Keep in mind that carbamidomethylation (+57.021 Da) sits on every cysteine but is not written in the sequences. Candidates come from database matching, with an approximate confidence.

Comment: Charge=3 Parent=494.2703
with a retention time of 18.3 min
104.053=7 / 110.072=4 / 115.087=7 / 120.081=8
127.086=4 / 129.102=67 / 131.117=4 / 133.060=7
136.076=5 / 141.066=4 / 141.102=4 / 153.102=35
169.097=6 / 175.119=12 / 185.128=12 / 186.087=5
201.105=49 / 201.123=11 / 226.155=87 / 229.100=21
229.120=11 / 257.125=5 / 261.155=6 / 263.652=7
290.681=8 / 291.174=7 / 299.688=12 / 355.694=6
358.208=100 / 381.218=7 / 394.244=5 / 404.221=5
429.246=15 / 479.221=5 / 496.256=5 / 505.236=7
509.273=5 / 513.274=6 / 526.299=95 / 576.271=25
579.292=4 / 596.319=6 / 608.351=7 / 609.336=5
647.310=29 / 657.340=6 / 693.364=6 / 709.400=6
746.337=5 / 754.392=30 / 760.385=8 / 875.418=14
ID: QKANALTPMPAPKN
Chance of being right: 0.99
Calculated monoisotopic mass: 1479.7868 Da | Precursor error: +1.5 ppm | Share of listed intensity explained: 41% | Bonds covered: 8 of 13 | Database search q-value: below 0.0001 | Protein: Phosphate-binding protein (CCNA_01583, A0A0H3C9T4) | Residues: 333-346 | Precursor neutral mass: 1479.789 Da | Order taken from the database: Q1-A5, L6-T7
Assignments: 133.06 y1; 261.16 y2; 358.21 y3; 429.25 y4; 526.30 y5; 263.65 y5^2; 657.34 y6; 754.39 y7; 513.27 b5; 509.27 y5-17; 120.08 b2-18^2; 496.26 b5-17; 608.35 b6-18; 609.34 b6-17; 709.40 b7-18; 355.69 b7-17^2; 404.22 b8-17^2; 257.13 internal ANA; 394.24 internal PAPK; 104.05 immonium M

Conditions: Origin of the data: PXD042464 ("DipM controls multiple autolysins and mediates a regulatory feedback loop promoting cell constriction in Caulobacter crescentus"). organism=Caulobacter vibrioides. Proteins were cut into peptides with trypsin. Spectra were recorded on Q Exactive Plus using HCD fragmentation.